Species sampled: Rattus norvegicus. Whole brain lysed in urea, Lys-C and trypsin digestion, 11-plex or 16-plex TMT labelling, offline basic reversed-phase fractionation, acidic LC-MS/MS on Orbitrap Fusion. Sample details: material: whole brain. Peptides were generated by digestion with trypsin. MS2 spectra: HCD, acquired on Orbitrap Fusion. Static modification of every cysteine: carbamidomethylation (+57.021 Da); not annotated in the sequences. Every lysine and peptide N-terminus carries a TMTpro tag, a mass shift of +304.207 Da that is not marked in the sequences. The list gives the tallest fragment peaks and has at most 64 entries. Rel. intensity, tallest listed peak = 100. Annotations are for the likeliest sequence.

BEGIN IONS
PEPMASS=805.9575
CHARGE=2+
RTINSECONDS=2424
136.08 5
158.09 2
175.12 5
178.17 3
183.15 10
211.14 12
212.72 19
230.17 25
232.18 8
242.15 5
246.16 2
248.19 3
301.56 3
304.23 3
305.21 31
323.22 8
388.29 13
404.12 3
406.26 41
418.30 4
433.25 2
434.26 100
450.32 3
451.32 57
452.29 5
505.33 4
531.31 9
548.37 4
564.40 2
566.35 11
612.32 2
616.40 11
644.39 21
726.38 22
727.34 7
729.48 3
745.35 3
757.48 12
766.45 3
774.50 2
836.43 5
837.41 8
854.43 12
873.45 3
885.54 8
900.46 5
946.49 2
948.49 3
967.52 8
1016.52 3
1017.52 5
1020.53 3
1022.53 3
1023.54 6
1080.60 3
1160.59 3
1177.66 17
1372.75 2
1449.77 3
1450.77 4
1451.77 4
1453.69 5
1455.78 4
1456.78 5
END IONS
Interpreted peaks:
451.32 → y1
566.35 → y2
726.38 → y3
854.43 → y4
967.52 → y5
1080.60 → y6
1177.66 → y7
434.26 → b1
531.31 → b2
644.39 → b3
757.48 → b4
885.54 → b5
1160.59 → b7
836.43 → y4-H2O
837.41 → y4-NH3
406.26 → a1
616.40 → a3
729.48 → a4
183.15 → PL-CO internal
211.14 → PL internal
242.15 → LQ internal
404.12 → QCD internal
452.29 → PLLQ internal
612.32 → PLLQC internal
727.34 → PLLQCD internal
305.21 → intact tag
Proposed sequence: EPLLQCDK, 0.99
Modified residues: only the fixed ones
Formula: C58[13C]14H121N13[15N]4O21S
Calculated monoisotopic mass: 1609.8995 Da
Precursor mass error: +0.6 ppm
Share of listed intensity explained: 69%
Bond coverage: 7 of 7
Taxon: Rattus norvegicus
Precursor neutral mass: 1609.900 Da
Order taken from the database: none